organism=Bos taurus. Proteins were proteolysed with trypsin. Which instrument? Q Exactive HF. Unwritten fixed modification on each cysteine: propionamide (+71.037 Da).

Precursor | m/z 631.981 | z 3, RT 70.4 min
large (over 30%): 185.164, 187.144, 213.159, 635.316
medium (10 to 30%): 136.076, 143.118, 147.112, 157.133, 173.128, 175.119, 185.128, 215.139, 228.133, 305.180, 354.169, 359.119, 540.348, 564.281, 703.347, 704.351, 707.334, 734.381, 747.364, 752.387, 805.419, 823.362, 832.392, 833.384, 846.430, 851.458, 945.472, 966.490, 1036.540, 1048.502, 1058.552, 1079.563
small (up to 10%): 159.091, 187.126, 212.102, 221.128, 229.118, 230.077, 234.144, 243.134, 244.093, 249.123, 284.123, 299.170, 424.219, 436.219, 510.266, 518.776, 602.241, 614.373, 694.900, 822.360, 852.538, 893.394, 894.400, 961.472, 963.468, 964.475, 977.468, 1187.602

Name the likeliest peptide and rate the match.
IVFDSANVDQAVAGAMASK
Reliability: very high

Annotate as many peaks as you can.
y(1) at 147.112, a(2) at 185.164, b(2) at 213.159, internal VAG at 228.133, y(2) at 234.144, internal QAV at 299.170, y(3) at 305.180, y(4) at 436.219, y(6) at 564.281, y(7) at 635.316, y(8) at 734.381, b(7) at 747.364, y(9) at 805.419, y(17)-H2O++ at 832.392, b(8) at 846.430, b(9) at 961.472, y(11) at 1048.502

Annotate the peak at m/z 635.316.
Ion: y(7). m/z: 635.316. Corresponds to the last 7 residues (AGAMASK), charge 1+.

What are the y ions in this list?
y1, y2, y3, y4, y6, y7, y8, y9 and y11.

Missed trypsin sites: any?
It has none.